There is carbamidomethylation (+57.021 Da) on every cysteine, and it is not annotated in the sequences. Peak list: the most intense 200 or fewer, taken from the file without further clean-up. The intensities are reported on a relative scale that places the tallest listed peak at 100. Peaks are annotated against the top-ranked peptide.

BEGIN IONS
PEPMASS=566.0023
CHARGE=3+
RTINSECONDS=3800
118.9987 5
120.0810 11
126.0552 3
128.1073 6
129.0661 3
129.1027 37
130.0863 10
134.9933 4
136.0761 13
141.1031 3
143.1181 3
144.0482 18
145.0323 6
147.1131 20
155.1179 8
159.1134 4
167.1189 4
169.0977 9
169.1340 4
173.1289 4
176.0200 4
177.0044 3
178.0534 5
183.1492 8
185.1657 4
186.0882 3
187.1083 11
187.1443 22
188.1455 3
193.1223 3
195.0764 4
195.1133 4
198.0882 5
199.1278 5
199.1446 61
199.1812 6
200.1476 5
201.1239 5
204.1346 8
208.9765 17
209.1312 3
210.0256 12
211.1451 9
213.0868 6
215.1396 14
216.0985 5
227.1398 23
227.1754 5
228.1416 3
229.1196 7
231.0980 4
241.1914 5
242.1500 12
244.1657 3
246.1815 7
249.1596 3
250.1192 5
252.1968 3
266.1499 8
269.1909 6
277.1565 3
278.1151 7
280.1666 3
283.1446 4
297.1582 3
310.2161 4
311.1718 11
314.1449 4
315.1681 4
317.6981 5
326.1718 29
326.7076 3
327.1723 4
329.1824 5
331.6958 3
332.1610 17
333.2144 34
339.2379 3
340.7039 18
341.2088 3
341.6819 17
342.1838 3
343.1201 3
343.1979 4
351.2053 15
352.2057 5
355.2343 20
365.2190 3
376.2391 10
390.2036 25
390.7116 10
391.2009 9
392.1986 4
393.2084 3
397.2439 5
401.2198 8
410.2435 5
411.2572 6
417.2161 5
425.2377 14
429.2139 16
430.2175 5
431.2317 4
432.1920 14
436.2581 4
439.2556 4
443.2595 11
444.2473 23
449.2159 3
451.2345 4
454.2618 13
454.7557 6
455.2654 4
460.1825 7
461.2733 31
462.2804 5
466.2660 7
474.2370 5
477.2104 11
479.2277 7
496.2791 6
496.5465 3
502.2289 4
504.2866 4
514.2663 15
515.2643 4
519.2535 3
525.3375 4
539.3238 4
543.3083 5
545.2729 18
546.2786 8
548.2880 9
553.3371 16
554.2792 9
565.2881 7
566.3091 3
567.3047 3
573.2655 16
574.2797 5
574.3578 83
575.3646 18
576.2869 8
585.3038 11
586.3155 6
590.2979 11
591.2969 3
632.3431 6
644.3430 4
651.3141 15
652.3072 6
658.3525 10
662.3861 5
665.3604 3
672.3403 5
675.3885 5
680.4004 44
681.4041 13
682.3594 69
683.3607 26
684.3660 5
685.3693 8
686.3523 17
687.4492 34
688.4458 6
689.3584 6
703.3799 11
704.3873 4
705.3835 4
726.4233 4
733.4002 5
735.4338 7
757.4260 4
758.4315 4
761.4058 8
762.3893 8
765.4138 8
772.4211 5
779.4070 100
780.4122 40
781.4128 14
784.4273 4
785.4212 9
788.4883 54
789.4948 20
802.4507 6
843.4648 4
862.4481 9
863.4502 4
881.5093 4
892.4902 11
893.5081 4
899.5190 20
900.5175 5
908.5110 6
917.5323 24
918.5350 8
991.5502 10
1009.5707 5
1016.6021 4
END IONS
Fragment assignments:
  147.11 y1 +K
  246.18 y2 +V
  333.21 y3 +S
  461.27 y4 +Q
  574.36 y5 +I
  788.49 y7 +TI
  917.53 y8 +E
  1016.60 y9 +V
  735.43 y13 2+
  227.14 b2 +(+26.02)-SI
  355.23 b3 +K
  680.40 b6 +PLD
  340.70 b6 2+
  908.51 b8 +VE
  454.76 b8 2+
  129.10 y1-H2O
  130.09 y1-NH3
  443.26 y4-H2O
  444.25 y4-NH3
  899.52 y8-H2O
  726.42 y13-H2O 2+
  209.13 b2-H2O
  662.39 b6-H2O
  331.70 b6-H2O 2+
  991.55 b9-H2O
  496.28 b9-H2O 2+
  199.14 a2
  297.16 QSV-H2O internal
  311.17 IQS-H2O internal
  315.17 QSV internal
  326.17 PLD internal
  329.18 IQS internal
  339.24 IKP internal
  425.24 PLDV internal
  554.28 PLDVE internal
  200.15 a2 isotope
  228.14 b2 isotope
  327.17 PLD internal isotope
  341.21 b6 2+ isotope
  462.28 y4 isotope
  575.36 y5 isotope
  681.40 b6 isotope
  789.49 y7 isotope
  900.52 y8-H2O isotope
  918.54 y8 isotope
First choice: (+26.02)-SIKPLDVETIIQSVK (confidence 80%) or none of these (confidence 20%)
Measured neutral mass: 1694.985 Da

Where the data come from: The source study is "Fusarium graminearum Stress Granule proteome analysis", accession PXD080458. Biological source: Fusarium graminearum. The protein sample was treated with trypsin for digestion. The experiment used Q Exactive as its mass spectrometer.